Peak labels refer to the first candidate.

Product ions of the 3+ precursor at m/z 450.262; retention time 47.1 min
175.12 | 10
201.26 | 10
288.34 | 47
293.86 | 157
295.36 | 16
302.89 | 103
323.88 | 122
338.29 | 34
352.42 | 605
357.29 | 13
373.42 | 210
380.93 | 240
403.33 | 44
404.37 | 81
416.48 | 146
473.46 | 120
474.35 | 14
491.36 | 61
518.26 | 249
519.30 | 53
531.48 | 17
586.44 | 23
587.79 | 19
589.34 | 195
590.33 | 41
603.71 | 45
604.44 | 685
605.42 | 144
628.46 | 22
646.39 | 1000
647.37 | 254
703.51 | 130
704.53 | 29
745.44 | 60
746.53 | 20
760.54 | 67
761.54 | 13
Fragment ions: 175.12 y1 | 288.34 y2 | 302.89 b3++ | 323.88 y6++ | 352.42 b4++ | 373.42 y7++ | 380.93 b5++ | 403.33 y3 | 404.37 b1 | 416.48 b6++ | 473.46 y9++ | 491.36 b2 | 518.26 y4 | 519.30 y4 isotope | 586.44 b3-H2O | 589.34 y5 | 590.33 y5 isotope | 604.44 b3 | 605.42 b3 isotope | 646.39 y6 | 647.37 y6 isotope | 703.51 b4 | 704.53 b4 isotope | 745.44 y7 | 746.53 y7 isotope | 760.54 b5 | 761.54 b5 isotope
Proposed peptide: [iTRAQ8plex]-VSLVGADDLR [99%]
Modified residues: an iTRAQ 8-plex tag on the N-terminus | Molecular formula: C51[13C]7H101N16[15N]O19 | Monoisotopic mass: 1347.7665 Da | Cleavages seen: 9 of 9 | Order taken from the database: none

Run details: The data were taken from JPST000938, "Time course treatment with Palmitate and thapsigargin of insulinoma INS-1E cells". This one is from Rattus rattus. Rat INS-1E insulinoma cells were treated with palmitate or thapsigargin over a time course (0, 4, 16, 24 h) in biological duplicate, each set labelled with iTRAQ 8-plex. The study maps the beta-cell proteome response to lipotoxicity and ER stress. The sample: material: INS-1E insulinoma cells; strain: INS-1E. Proteins were proteolysed with trypsin. Peptides were fragmented with CID and the spectra were recorded on LTQ Orbitrap Velos. Expect fragment mass errors of up to 0.5 m/z.